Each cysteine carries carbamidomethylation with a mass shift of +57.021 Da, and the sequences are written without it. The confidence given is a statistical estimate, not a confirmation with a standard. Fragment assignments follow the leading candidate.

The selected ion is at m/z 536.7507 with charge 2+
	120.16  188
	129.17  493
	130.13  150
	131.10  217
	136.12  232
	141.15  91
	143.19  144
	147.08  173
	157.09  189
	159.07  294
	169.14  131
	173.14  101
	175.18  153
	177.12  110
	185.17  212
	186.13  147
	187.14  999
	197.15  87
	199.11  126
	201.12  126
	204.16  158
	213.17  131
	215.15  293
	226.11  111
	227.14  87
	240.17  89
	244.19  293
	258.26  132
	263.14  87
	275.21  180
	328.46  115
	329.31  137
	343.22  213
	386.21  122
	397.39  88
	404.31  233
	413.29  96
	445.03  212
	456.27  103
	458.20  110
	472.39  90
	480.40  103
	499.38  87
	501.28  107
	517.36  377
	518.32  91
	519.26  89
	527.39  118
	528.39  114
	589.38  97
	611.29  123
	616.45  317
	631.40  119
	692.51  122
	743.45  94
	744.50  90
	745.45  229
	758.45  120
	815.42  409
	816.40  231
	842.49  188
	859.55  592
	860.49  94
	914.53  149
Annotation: y1 147.08; y2 204.16; y5 611.29; y6 758.45; y7 815.42; y8 914.53; b2 159.07; b3 258.26; y1-H2O 129.17; y2-NH3 187.14; b2-H2O 141.15; b3-H2O 240.17; a2 131.10; imm F 120.16; imm Y 136.12; y7 13C 816.40
Peptide: SAVGFDYEGK
Confidence: 99%
Chemical formula: C48H69N11O17 | Calculated mass: 1071.4873 Da | Precursor mass error: -0.4 ppm | Intensity explained: 36% | Cleavages seen: 6 of 9 | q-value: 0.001 | Protein: SH3 domain-containing protein (A0A913WY66) | Neutral mass: 1071.487 Da | Order taken from the database: S1-A2, D6-E8

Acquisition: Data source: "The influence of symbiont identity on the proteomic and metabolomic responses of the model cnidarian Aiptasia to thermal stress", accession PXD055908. Source organism: Exaiptasia diaphana. For digestion, trypsin was used. Precursors were fragmented using HCD; instrument: Orbitrap Fusion Lumos. Fragments were measured at unit resolution, so match them within 0.5 m/z.